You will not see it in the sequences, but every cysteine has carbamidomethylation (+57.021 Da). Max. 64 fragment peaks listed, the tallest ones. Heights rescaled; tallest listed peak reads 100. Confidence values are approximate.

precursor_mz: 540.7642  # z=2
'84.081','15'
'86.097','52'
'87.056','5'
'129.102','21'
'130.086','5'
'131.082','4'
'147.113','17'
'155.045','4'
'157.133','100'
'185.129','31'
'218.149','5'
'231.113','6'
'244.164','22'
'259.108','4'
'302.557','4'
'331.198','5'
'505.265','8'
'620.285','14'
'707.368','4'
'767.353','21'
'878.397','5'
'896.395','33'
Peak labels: 157.133 -> a2, 86.097 -> imm(L/I), 896.395 -> y8, 185.129 -> b2, 244.164 -> y2, 129.102 -> y1-H2O, 767.353 -> y7, 147.113 -> y1, 84.081 -> imm(K-NH3), 620.285 -> y6, 505.265 -> y5, 331.198 -> y3, 878.397 -> y8-H2O, 130.086 -> y1-NH3
Best candidate: AIEFDSSSPK 0.99
Modifications: none
Monoisotopic mass: 1079.5135 Da
Mass error: +0.3 ppm
Explained intensity: 91%
Bonds covered: 7 of 9
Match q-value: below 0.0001

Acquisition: Sample source (organism): Microbacterium sp. Sample conditions: strain: Viu2A. The digest was prepared with trypsin. Acquisition was done on Q Exactive HF.